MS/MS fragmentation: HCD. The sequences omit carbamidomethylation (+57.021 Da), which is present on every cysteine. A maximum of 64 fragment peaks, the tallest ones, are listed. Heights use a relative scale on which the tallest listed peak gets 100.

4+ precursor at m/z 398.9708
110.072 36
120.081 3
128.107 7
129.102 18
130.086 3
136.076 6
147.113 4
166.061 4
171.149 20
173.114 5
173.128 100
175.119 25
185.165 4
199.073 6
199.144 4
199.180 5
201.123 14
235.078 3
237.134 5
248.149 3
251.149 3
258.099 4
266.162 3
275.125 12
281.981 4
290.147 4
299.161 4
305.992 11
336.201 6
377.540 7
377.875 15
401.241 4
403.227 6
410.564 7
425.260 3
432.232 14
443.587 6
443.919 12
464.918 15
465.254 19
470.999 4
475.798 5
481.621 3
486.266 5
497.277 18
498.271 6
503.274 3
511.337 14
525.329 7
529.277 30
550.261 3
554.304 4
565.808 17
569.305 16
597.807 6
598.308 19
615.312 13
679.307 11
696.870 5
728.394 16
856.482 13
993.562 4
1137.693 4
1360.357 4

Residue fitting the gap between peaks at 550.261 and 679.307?
That is a gap of 129.046, so it matches glutamate (E) (residue mass 129.043).

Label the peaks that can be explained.
* 175.119 = y1 +R
* 290.147 = y2 +D
* 403.227 = y3 +L
* 550.261 = y4 +M[Oxidation]
* 679.307 = y5 +E
* 529.277 = y8^2 +HKI
* 597.807 = y9^2 +H
* 696.870 = y11^2 +VV
* 464.918 = y11^3
* 201.123 = b2 +SI
* 401.241 = b7^2
* 486.266 = y4-CH4SO
* 615.312 = y5-CH4SO
* 728.394 = y6-CH4SO
* 856.482 = y7-CH4SO
* 497.277 = y8-CH4SO^2
* 565.808 = y9-CH4SO^2
* 173.128 = a2
* 336.201 = int(VVH)
* 110.072 = imm(H)
* 465.254 = y11^3+i

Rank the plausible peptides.
SIVVHHKIEM[Oxidation]LDR (prob. 99%)

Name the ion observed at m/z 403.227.
At m/z 403.227 the ion is y3, which denotes the last 3 residues (LDR), charge 1+.

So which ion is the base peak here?
m/z 173.128 = a2; the first 2 residues (SI), charge 1+, minus CO.